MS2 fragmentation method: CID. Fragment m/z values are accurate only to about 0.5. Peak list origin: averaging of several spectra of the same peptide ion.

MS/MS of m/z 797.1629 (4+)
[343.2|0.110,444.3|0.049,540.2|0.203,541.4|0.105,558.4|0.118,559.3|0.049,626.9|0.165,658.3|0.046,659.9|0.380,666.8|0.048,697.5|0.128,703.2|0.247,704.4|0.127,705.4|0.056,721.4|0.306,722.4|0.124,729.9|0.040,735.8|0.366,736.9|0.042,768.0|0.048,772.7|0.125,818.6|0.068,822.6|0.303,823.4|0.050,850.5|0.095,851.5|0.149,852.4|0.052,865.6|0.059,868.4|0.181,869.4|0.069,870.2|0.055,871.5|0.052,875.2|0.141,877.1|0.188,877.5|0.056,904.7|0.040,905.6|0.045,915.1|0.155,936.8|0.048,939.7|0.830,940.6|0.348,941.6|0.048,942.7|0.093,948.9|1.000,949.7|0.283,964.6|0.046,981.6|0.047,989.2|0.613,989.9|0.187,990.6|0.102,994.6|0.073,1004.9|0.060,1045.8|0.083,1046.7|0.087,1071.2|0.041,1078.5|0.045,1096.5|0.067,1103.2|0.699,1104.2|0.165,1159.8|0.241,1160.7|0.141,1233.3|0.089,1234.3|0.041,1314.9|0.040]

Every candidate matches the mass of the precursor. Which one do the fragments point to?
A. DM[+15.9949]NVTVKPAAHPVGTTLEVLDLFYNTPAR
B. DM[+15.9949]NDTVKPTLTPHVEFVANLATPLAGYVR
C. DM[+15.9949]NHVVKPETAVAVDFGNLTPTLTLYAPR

A, which is DM[+15.9949]NVTVKPAAHPVGTTLEVLDLFYNTPAR. Compare the matched b and y ions: 29 for A, 3 for B and 9 for C.

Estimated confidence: secure
Assigned peaks:
948.9: b26+++
939.7: b18++
1103.2: b21++
989.2: b19++
659.9: b19+++
735.8: b21+++
721.4: y6+
822.6: b23+++
1159.8: b22++
540.2: y5-H2O+ or b16-H2O+++
877.1: y15++ or b24+++
868.4: y7+
626.9: b18+++
915.1: b25+++
851.5: y7-NH3+
875.2: b17++
697.5: b20+++
722.4: y6+ M+1
558.4: y5+
343.2: y3+
850.5: y7-H2O+
1233.3: b23++
1045.8: b20++
994.6: y18-H2O++
869.4: y7+ M+1
818.6: b16++
1096.5: y9+
852.4: y7-NH3+ M+1
444.3: y4+
768.0: b15++
981.6: y8+
658.3: b6-H2O+
1078.5: y9-H2O+
905.6: y16++
1314.9: b24++